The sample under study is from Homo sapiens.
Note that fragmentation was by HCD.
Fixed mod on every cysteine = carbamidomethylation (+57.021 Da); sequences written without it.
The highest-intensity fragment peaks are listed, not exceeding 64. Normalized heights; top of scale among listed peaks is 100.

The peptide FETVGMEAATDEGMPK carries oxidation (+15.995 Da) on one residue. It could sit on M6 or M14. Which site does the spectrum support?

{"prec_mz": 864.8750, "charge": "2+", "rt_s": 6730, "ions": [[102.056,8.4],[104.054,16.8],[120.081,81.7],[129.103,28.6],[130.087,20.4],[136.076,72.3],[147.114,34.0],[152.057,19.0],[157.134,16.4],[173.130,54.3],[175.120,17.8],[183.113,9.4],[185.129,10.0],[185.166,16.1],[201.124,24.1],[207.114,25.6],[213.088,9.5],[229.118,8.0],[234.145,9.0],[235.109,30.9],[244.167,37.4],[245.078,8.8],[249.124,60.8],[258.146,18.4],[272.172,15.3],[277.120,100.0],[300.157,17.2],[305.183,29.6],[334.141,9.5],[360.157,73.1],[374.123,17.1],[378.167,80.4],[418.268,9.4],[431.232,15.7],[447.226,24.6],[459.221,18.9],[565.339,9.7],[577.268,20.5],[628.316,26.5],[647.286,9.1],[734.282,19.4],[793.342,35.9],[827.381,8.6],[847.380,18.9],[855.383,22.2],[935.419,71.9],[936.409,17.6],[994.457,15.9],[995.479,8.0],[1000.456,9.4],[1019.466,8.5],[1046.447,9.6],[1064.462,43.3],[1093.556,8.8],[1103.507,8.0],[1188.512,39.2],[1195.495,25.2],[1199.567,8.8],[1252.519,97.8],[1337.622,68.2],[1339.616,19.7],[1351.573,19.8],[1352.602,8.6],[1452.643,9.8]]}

y7 at 793.342, y9 at 935.419 and y10 at 1064.462 can be matched with the modification on M14, but not with it on M6. The site is M14, and the peptide is written FETVGMEAATDEGM(+15.99)PK.

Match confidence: 99%
Fragment annotation: 102.056 is immonium E; 104.054 is immonium M; 120.081 is immonium F; 129.103 is y1-H2O; 130.087 is y1-NH3; 147.114 is y1; 173.130 is internal TV-CO; 183.113 is internal TV-H2O; 201.124 is internal TV; 244.167 is y2; 245.078 is internal DE; 249.124 is a2; 258.146 is internal TVG; 277.120 is b2; 360.157 is b3-H2O; 378.167 is b3; 459.221 is b4-H2O; 577.268 is y5; 647.286 is b6-H2O; 793.342 is y7; 935.419 is y9; 936.409 is b9; 1000.456 is y10-CH4SO; 1046.447 is y10-H2O; 1064.462 is y10; 1195.495 is y11; 1252.519 is y12; 1452.643 is y14